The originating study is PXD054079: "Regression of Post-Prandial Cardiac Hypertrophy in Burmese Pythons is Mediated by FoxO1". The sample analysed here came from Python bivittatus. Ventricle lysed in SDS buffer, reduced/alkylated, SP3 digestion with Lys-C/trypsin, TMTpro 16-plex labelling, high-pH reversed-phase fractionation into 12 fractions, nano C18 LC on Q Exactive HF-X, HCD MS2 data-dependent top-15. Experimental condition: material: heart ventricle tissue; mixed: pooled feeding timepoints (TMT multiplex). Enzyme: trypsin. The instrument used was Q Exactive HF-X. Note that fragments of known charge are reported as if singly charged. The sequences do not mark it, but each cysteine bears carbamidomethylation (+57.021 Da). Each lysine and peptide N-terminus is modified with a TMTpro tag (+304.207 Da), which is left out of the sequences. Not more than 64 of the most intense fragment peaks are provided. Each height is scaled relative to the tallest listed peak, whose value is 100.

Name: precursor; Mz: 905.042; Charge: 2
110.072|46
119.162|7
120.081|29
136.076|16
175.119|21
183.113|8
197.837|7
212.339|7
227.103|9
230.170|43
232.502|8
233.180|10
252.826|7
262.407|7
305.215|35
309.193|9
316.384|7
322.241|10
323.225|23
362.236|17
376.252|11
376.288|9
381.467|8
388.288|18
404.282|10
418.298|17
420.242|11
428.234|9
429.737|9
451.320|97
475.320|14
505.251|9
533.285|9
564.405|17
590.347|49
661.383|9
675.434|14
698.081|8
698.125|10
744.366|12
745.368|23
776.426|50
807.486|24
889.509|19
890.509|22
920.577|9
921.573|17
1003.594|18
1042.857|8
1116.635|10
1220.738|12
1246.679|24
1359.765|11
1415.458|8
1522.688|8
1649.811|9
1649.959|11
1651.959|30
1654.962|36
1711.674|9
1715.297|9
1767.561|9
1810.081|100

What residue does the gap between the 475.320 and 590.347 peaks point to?
The gap amounts to 115.027; the matching residue is aspartate (D) at residue mass 115.027.

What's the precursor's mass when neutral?
Result 1808.069 Da; calc: (m/z − 1.00728) × 2.

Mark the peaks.
ion	m/z
y1	451.320
b4	776.426
b3	590.347
tag ion	305.215
y4	807.486
b5	889.509
b1	362.236
y2	564.405
y3-H2O	675.434
b2	475.320
b7	1116.635
y5	920.577

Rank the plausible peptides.
GIDWILNEIK (confidence 99%)

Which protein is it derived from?
NADH dehydrogenase [ubiquinone] flavoprotein 1, mitochondrial (NDUFV1, A0A9F2WE51), residues 75 to 84.

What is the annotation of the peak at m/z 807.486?
mz=807.486; ion=y4; description=the last 4 residues (NEIK), charge 1+